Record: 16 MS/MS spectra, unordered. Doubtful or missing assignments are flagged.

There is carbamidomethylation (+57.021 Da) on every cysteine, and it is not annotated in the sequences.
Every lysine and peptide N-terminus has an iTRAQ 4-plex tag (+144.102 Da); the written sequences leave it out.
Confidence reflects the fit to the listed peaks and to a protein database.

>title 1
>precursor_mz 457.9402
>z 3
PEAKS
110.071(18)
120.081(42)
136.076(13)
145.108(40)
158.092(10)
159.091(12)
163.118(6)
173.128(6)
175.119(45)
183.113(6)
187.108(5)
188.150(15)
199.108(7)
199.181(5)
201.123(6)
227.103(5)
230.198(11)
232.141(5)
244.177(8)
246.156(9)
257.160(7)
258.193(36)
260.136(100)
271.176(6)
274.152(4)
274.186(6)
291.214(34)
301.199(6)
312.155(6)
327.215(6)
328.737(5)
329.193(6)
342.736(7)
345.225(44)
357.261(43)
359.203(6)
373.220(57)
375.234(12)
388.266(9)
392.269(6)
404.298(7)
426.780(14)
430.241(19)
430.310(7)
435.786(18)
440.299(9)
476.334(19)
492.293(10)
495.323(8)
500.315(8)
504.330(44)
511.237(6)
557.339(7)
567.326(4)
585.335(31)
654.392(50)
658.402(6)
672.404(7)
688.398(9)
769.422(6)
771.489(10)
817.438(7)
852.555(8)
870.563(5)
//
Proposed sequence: IVFVDPS[Dehydrated]LTVR [likely] / IVFVDPSLT[Dehydrated]VR [unlikely]
The fragments leave the site open.
Peak annotations (first sequence): 120.081: Imm-F, 145.108: intact tag, 158.092: y1-NH3, 175.119: y1, 230.198: a1, 257.160: y2-NH3, 258.193: b1, 274.186: y2, 312.155: internal-VDP, 357.261: b2, 375.234: y3, 476.334: a3, 504.330: b3, 557.339: y5, 654.392: y6, 769.422: y7

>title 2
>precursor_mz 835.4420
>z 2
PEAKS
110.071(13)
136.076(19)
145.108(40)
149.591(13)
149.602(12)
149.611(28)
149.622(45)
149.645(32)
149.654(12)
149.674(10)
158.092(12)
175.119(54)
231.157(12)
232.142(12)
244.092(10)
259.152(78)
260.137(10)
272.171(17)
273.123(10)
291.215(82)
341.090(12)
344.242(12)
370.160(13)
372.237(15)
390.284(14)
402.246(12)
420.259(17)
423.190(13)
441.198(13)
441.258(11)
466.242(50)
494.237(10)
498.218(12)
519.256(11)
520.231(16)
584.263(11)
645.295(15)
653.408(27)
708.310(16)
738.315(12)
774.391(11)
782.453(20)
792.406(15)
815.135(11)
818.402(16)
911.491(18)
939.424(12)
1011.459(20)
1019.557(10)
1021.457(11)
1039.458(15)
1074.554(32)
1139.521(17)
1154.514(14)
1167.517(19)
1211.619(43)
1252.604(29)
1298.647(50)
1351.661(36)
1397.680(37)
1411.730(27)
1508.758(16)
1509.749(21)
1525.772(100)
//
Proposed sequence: NISHYEEQLVK + a sodium ion in place of a proton (+21.982 Da) (site open) [probable]
Peak annotations: 110.071: Imm-H, 136.076: Imm-Y, 145.108: intact tag, 231.157: a1, 259.152: b1, 291.215: y1, 344.242: a2, 372.237: b2, 390.284: y2, 441.258: b3-H2O, 520.231: b7 2+, 584.263: b8 2+, 782.453: y5, 911.491: y6, 1011.459: a7, 1021.457: b7-H2O, 1039.458: b7, 1074.554: y7, 1139.521: a8, 1167.517: b8, 1211.619: y8, 1298.647: y9, 1411.730: y10

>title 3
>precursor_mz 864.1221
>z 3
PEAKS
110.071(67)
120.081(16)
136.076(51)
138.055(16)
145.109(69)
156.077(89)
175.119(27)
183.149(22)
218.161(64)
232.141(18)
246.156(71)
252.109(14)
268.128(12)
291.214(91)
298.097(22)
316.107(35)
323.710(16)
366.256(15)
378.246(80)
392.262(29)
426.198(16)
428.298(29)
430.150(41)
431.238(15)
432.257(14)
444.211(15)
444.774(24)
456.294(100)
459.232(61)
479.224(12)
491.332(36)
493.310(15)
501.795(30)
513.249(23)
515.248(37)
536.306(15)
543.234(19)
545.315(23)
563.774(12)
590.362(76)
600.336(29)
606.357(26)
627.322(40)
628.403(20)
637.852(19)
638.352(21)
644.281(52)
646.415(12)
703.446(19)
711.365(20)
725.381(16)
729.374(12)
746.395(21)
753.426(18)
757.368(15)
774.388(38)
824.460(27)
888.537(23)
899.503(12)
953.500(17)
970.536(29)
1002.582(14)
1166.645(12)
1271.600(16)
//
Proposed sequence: KQTIENSQGAYQEAFDISK selected as M+1 [confident]
Theoretical neutral mass: 2588.3448 Da
Peak annotations: 120.081: Imm-F, 136.076: Imm-Y, 145.109: intact tag, 291.214: y1, 323.710: b3 2+, 378.246: y2, 444.211: internal-IENS, 444.774: b5 2+, 491.332: y3, 501.795: b6 2+, 536.306: b7-H2O 2+, 545.315: b7 2+, 600.336: b8-H2O 2+, 606.357: y4, 628.403: b3-H2O, 637.852: b9 2+, 638.352: b9 2+ M+1, 646.415: b3, 746.395: b11-NH3 2+, 753.426: y5, 824.460: y6, 888.537: b5, 953.500: y7, 1002.582: b6

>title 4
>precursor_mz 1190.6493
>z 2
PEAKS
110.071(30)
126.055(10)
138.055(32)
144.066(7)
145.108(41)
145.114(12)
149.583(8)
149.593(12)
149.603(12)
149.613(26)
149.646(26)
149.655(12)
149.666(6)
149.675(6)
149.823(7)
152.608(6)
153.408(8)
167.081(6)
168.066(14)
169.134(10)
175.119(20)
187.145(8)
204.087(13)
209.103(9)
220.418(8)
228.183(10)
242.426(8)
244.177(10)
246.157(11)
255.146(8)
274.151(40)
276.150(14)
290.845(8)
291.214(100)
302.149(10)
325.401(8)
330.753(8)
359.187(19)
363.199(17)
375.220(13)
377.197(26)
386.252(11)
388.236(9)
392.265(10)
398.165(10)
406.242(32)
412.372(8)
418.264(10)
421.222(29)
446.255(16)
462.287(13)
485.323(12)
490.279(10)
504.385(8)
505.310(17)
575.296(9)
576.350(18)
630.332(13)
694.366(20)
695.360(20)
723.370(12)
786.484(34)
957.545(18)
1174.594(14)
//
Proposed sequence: EFPGFLENQKDPLAVDK selected as M+1 [confident]
Theoretical neutral mass: 2378.2847 Da
Peak annotations: 145.108: intact tag, 246.157: a1, 274.151: b1, 291.214: y1, 302.149: internal-FPG, 388.236: y2-H2O, 406.242: y2, 421.222: b2, 490.279: a3, 505.310: y3, 575.296: b4, 576.350: y4, 630.332: internal-NQKD, 786.484: y6

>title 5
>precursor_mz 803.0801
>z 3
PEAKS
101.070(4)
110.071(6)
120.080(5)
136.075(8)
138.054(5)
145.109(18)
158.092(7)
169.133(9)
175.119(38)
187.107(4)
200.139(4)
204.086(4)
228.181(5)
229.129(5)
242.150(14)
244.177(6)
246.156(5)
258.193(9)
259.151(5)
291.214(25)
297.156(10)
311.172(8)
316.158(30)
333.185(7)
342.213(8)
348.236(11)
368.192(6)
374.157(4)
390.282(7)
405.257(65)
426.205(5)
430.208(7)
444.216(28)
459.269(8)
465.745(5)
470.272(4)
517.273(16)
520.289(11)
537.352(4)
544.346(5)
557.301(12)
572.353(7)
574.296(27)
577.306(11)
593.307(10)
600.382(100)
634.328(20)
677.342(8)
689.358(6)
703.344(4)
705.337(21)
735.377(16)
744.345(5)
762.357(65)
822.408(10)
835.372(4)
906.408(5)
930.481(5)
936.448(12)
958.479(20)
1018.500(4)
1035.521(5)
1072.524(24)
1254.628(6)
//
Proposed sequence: LSGDGMGPVNISVVNSTGGN[Deamidated]GGK selected as M+1 [probable]
Theoretical neutral mass: 2405.2100 Da
Peak annotations: 145.109: intact tag, 187.107: internal-SV, 258.193: b1, 291.214: y1, 311.172: internal-PVN, 348.236: y2, 368.192: y7 2+, 405.257: y3, 517.273: b4, 520.289: y4, 574.296: b5, 577.306: y5, 634.328: y6, 677.342: a6, 705.337: b6, 735.377: y7, 744.345: b7-H2O, 762.357: b7, 822.408: y8, 930.481: a9, 936.448: y9, 958.479: b9, 1018.500: y10-NH3, 1035.521: y10, 1072.524: b10, 1254.628: b12-H2O

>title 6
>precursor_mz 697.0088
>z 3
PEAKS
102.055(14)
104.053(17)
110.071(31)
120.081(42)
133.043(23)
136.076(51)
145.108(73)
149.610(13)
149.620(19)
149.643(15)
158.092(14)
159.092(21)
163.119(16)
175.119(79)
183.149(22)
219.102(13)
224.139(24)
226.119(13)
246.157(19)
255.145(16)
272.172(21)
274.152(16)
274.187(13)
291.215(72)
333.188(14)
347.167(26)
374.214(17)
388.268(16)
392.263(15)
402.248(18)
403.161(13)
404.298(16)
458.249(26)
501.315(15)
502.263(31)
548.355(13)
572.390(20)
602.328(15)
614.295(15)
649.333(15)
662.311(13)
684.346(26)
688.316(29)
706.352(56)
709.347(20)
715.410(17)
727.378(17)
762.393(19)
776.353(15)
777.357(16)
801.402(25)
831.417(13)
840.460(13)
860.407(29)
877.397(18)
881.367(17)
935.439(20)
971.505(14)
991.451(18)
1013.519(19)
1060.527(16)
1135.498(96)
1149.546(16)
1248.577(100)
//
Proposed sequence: SDEFEEIQNHIIDQAR selected as M+1 [likely]
Peak annotations: 102.055: Imm-E, 110.071: Imm-H, 120.081: Imm-F, 145.108: intact tag, 158.092: y1-NH3, 175.119: y1, 246.157: y2, 347.167: b2, 374.214: y3, 602.328: y5, 715.410: y6, 881.367: b6

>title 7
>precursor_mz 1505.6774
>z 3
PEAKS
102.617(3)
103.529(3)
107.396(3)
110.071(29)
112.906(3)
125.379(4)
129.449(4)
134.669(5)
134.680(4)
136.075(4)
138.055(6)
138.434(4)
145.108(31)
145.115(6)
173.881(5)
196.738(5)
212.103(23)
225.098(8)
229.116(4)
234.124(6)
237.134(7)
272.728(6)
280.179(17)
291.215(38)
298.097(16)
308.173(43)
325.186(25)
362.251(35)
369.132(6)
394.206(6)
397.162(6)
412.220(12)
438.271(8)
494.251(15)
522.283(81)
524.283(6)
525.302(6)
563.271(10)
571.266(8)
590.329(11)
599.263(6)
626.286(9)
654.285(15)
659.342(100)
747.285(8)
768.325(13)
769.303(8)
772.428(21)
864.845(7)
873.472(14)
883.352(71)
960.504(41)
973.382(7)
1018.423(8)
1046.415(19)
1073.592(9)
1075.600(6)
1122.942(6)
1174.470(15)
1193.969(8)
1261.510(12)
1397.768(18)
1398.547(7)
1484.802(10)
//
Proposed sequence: YWCNDYQSHSENFCHVDCQELLSPNLISTIHCAK selected as M+1 [likely] / YWCNDYQSHSENFCHVDCQ[Deamidated]ELLSPNLISTIHCAK [unlikely]
The 1 Da shift has two readings: isotope or deamidation.
Peak annotations (first sequence): 110.071: Imm-H, 136.075: Imm-Y, 145.108: intact tag, 212.103: internal-PN, 225.098: internal-SH, 237.134: internal-HV, 280.179: a1, 291.215: y1, 298.097: internal-CH, 308.173: b1, 325.186: internal-PNL, 362.251: y2, 369.132: internal-HCA, 397.162: internal-CHV, 412.220: internal-LSPN, 438.271: internal-PNLI, 494.251: b2, 522.283: y3, 525.302: internal-PNLIS, 626.286: a3, 654.285: b3, 659.342: y4, 768.325: b4, 772.428: y5, 864.845: b12 2+, 873.472: y6, 883.352: b5, 960.504: y7, 1018.423: a6, 1046.415: b6, 1073.592: y8, 1174.470: b7, 1193.969: b17 2+, 1261.510: b8, 1397.768: y11, 1484.802: y12

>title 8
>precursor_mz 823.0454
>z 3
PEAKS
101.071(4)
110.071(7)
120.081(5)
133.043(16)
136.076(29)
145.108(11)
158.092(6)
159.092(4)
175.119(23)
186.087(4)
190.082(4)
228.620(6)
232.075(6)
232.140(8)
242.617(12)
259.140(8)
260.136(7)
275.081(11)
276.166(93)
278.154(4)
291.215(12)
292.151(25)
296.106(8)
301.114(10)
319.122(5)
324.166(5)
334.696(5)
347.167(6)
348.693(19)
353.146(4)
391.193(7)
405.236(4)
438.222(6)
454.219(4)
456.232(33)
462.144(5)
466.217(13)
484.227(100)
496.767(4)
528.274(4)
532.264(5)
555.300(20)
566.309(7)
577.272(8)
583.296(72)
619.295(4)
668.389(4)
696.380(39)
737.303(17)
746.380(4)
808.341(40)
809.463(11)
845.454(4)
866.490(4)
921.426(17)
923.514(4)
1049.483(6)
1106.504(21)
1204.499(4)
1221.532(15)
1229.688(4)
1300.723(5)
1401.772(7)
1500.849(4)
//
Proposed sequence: DSHVLLGGCYN[Deamidated]GQIACWDTR [probable]
Theoretical neutral mass: 2466.1178 Da | Mass error: -1.4 ppm
Peak annotations: 101.071: Imm-Q, 110.071: Imm-H, 133.043: Imm-C(cam), 136.076: Imm-Y, 145.108: intact tag, 158.092: y1-NH3, 159.092: Imm-W, 175.119: y1, 186.087: internal-GQ, 232.075: internal-AC, 232.140: a1, 242.617: b3 2+, 259.140: y2-NH3, 260.136: b1, 275.081: internal-GGC, 276.166: y2, 292.151: b4 2+, 301.114: internal-N[Deamidated]GQ, 324.166: internal-SHV, 347.167: b2, 348.693: b5 2+, 391.193: y3, 405.236: b6 2+, 456.232: a3, 462.144: internal-CWD, 466.217: b3-H2O, 484.227: b3, 555.300: a4, 577.272: y4, 583.296: b4, 668.389: a5, 696.380: b5, 737.303: y5, 808.341: y6, 809.463: b6, 866.490: b7, 921.426: y7, 923.514: b8, 1049.483: y8, 1106.504: y9, 1204.499: y10-NH3, 1221.532: y10

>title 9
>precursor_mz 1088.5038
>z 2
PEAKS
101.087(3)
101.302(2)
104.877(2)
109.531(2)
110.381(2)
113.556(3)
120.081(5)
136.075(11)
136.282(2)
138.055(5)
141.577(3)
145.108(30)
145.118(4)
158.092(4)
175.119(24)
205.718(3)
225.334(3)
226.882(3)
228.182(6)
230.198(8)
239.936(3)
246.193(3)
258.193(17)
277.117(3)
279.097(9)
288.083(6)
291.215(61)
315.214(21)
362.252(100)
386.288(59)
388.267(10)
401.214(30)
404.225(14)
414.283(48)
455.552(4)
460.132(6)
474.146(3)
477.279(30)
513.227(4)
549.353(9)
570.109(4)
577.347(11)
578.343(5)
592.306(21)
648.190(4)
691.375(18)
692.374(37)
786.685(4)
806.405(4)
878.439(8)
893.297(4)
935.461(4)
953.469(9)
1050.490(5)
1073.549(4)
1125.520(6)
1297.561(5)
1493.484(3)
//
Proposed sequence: LGVYDADGDGDFDVDDAK selected as M+1 [confident]
Theoretical neutral mass: 2173.9895 Da
Peak annotations: 120.081: Imm-F, 136.075: Imm-Y, 145.108: intact tag, 230.198: a1, 258.193: b1, 279.097: internal-YD, 288.083: internal-DGD, 291.215: y1, 315.214: b2, 362.252: y2, 386.288: a3, 414.283: b3, 477.279: y3, 549.353: a4, 577.347: b4, 592.306: y4, 691.375: y5, 692.374: b5, 806.405: y6, 878.439: b7, 935.461: b8, 953.469: y7, 1050.490: b9, 1125.520: y9, 1297.561: y11

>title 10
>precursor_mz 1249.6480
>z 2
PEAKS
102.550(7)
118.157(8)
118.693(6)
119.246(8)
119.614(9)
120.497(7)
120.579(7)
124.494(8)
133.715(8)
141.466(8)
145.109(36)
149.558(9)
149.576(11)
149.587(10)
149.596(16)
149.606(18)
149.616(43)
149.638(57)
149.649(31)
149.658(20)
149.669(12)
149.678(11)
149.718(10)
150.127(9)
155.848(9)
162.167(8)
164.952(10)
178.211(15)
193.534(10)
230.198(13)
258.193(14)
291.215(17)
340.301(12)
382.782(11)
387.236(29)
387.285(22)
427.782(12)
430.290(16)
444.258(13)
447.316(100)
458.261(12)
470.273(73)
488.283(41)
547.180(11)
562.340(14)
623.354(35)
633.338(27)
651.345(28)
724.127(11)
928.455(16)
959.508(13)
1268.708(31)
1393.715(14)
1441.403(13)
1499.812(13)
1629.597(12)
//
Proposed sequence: LETYYNATEPVISFYDKR selected as M+1 [confident]
Theoretical neutral mass: 2496.2780 Da
Peak annotations: 145.109: intact tag, 230.198: a1, 258.193: b1, 387.236: b2, 430.290: y2-NH3, 447.316: y2, 470.273: b3-H2O, 488.283: b3, 562.340: y3, 623.354: a4, 633.338: b4-H2O, 651.345: b4, 928.455: b6, 959.508: y6, 1268.708: y9

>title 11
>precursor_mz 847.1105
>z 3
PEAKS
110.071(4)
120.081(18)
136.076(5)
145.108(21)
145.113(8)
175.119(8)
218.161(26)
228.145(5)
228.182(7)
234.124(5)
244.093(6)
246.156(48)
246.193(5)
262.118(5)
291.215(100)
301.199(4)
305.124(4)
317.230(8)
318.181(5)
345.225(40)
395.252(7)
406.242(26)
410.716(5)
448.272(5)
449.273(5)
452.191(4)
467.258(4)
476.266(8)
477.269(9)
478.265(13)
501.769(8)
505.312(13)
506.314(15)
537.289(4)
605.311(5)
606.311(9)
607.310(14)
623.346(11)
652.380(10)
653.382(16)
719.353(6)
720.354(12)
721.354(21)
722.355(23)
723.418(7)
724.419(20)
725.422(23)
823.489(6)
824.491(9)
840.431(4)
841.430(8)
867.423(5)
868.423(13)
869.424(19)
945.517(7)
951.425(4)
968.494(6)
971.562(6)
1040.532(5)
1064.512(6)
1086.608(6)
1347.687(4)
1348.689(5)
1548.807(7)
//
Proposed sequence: LHPMS[Dehydrated]QLSAAITVLNNESNFAR [unlikely]
Peak annotations: 110.071: Imm-H, 120.081: Imm-F, 145.108: intact tag, 175.119: y1, 228.145: y2-H2O, 246.156: y2, 395.252: b2, 410.716: b6 2+, 467.258: b7 2+, 501.769: b8-H2O 2+, 537.289: b9-H2O 2+, 623.346: b4, 841.430: p-NH3 3+, 951.425: y8, 1064.512: y9

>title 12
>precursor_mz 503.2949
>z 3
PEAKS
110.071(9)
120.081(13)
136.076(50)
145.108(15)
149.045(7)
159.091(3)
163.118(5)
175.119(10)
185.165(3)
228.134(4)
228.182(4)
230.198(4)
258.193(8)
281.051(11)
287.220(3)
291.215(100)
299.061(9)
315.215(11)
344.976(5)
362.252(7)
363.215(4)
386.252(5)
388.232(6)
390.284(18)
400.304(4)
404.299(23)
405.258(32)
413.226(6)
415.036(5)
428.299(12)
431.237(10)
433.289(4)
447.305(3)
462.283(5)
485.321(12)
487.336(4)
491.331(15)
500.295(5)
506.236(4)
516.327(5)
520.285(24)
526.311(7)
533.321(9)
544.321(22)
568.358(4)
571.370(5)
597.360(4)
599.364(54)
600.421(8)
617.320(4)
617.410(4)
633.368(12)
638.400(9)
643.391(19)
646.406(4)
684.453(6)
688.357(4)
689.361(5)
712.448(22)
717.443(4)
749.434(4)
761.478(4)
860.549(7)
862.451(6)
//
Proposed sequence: GLIGNLYLN[Deamidated]NK [confident]
Theoretical neutral mass: 1506.8650 Da | Mass error: -1.4 ppm
Peak annotations: 136.076: Imm-Y, 145.108: intact tag, 228.134: internal-NL, 287.220: a2, 291.215: y1, 315.215: b2, 388.232: y2-NH3, 400.304: a3, 405.258: y2, 428.299: b3, 485.321: b4, 520.285: y3, 571.370: a5, 599.364: b5, 633.368: y4, 684.453: a6, 712.448: b6

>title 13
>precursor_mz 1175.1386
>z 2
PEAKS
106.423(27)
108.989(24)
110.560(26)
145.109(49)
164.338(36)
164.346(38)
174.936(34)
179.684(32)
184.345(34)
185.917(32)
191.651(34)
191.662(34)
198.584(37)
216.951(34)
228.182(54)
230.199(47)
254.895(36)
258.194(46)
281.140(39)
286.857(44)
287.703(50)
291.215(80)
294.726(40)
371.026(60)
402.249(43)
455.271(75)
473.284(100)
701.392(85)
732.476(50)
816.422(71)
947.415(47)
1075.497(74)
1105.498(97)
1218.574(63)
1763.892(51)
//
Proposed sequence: LGGTIDDCELVEGLVLTQK selected as M+1 [probable]
Theoretical neutral mass: 2347.2548 Da
Peak annotations: 145.109: intact tag, 230.199: a1, 258.194: b1, 291.215: y1, 402.249: y2-NH3, 455.271: b4-H2O, 473.284: b4, 701.392: b6, 732.476: y5, 816.422: b7, 1105.498: b9, 1218.574: b10

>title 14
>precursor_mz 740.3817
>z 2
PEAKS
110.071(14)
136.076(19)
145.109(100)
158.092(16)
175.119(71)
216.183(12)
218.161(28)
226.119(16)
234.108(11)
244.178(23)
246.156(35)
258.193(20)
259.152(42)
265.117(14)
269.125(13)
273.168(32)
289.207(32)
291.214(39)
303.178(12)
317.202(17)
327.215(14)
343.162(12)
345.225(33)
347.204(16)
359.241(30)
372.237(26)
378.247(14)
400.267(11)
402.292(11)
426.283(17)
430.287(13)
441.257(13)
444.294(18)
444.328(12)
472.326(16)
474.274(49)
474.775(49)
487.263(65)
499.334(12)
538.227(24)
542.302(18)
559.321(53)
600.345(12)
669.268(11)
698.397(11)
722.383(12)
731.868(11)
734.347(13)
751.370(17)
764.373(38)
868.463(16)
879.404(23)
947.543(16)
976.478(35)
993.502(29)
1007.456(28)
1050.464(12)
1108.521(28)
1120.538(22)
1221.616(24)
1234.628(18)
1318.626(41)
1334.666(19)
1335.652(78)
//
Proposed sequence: NLDIERPTYTN [confident]
Theoretical neutral mass: 1478.7487 Da | Mass error: +0.1 ppm
Peak annotations: 136.076: Imm-Y, 145.109: intact tag, 234.108: y2, 259.152: b1, 372.237: b2, 487.263: b3, 542.302: b8 2+, 600.345: b4, 731.868: p-NH3 2+, 734.347: y6-NH3, 751.370: y6, 868.463: b6-NH3, 976.478: y8-NH3, 993.502: y8, 1108.521: y9, 1221.616: y10

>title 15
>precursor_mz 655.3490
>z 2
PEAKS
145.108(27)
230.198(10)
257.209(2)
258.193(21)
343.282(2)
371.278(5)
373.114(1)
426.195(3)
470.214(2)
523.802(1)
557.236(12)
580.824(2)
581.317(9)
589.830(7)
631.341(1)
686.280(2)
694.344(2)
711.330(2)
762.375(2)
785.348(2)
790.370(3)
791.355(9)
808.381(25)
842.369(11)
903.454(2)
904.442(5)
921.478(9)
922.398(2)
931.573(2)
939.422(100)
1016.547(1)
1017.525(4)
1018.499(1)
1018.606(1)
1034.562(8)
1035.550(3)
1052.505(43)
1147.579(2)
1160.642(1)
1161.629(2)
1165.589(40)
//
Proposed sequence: unknown

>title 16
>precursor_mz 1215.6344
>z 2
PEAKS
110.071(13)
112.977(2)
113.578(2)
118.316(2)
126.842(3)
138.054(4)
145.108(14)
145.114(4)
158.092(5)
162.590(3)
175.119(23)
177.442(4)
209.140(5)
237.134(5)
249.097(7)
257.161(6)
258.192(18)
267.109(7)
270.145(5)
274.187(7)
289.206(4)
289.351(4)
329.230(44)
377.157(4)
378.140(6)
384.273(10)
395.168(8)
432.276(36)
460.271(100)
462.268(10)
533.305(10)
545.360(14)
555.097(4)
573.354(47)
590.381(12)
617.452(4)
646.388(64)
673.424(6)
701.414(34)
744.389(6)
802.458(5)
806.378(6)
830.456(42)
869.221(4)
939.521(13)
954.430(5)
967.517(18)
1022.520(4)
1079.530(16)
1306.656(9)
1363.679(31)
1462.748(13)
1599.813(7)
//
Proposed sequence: LAMLQEHVGNLGSSSDLASTVR selected as M+1 [confident]
Theoretical neutral mass: 2428.2502 Da
Peak annotations: 110.071: Imm-H, 145.108: intact tag, 158.092: y1-NH3, 175.119: y1, 209.140: internal-HV-CO, 237.134: internal-HV, 249.097: internal-EH-H2O, 257.161: y2-NH3, 258.192: b1, 267.109: internal-EH, 274.187: y2, 329.230: b2, 377.157: internal-QEH-H2O, 395.168: internal-QEH, 432.276: a3, 460.271: b3, 462.268: y4, 533.305: y5, 545.360: a4, 573.354: b4, 646.388: y6, 701.414: b5, 744.389: y7-NH3, 802.458: a6, 830.456: b6, 939.521: a7, 967.517: b7, 1022.520: y10, 1079.530: y11, 1306.656: y13, 1363.679: y14, 1462.748: y15, 1599.813: y16

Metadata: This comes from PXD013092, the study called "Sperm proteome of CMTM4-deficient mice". Taxon: Mus musculus. Proteolytic enzyme: trypsin. The spectra were recorded on Q Exactive.